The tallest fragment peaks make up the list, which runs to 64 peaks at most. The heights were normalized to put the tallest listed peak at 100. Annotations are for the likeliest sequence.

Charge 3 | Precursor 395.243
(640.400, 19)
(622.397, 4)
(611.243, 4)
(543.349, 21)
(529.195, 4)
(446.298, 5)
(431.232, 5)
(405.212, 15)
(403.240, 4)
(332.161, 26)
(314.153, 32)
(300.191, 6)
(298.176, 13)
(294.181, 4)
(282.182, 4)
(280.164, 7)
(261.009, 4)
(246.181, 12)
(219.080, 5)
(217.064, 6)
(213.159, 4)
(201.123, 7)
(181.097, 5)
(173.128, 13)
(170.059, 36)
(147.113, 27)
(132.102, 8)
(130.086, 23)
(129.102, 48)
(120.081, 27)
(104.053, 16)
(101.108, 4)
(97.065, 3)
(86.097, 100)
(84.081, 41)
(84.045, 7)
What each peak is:
K-NH3 immonium	84.081
L/I immonium	86.097
K immonium	101.108
M immonium	104.053
y1-H2O+	129.102
y1-NH3+	130.086
y1+	147.113
y3++	173.128
internal SL	201.123
internal LV	213.159
b2+	219.080
y2+	246.181
internal PTV-H2O	280.164
internal SLV-H2O	282.182
internal PTV	298.176
internal SLV	300.191
b3-H2O+	314.153
b3+	332.161
b4+	431.232
y4+	446.298
y5+	543.349
y6-H2O+	622.397
y6+	640.400
Plausible peptides:
1. MSLVLPPTVVK (prob. 0.99)
Share of listed intensity explained: 78% | Precursor neutral mass: 1182.707 Da | Stretches of unproven order: M1-S2

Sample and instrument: The peptides result from digestion with trypsin. The measurements were made on Q Exactive Plus.